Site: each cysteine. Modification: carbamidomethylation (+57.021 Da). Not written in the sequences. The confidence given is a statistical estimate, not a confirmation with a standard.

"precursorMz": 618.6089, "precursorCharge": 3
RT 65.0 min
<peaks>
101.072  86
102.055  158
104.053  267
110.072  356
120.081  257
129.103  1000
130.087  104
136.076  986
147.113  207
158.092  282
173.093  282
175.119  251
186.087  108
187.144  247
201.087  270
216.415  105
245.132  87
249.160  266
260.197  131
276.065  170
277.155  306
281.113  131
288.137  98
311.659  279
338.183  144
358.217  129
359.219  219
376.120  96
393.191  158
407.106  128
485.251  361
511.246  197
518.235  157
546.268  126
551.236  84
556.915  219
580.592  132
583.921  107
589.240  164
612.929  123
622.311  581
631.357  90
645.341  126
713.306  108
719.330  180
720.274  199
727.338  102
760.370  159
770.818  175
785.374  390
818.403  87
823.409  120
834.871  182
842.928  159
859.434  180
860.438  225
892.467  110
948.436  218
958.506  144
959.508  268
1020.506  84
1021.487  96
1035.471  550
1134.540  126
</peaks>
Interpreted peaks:
imm M 104.053
imm H 110.072
imm F 120.081
imm Y 136.076
a2 158.092
y1 175.119
b2 186.087
int DC 276.065
y4 2+ 311.659
y2 338.183
y5 2+ 393.191
int DCM 407.106
y3 485.251
y7 2+ 518.235
y12 3+ 556.915
y13 3+ 580.592
b5 589.240
precursor-NH3 3+ 612.929
y4 622.311
y10 2+ 713.306
b6 720.274
y11 2+ 770.818
y5 785.374
y12 2+ 834.871
y6 948.436
y7 1035.471
y8 1134.540
Likeliest peptide: NAKDCMVSYYHFYR (99%)
Modifications: only the fixed ones
Theoretical neutral mass: 1852.8025 Da
Mass error: +1.3 ppm
Backbone bonds with an ion: 13 of 13
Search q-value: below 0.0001
Source protein: Sulfotransferase 1C2 (Sult1c2, Q9D939)
Organism: Mus musculus
Neutral mass: 1852.805 Da
Order not fixed by the main ion series: none

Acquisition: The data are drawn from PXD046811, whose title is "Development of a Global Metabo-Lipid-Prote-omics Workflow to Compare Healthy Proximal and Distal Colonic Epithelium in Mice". The biological material was derived from Mus musculus. Conditions of this sample: genotype: wild type; health: healthy. Cleavage enzyme: trypsin. Instrument: Q Exactive HF-X, HCD.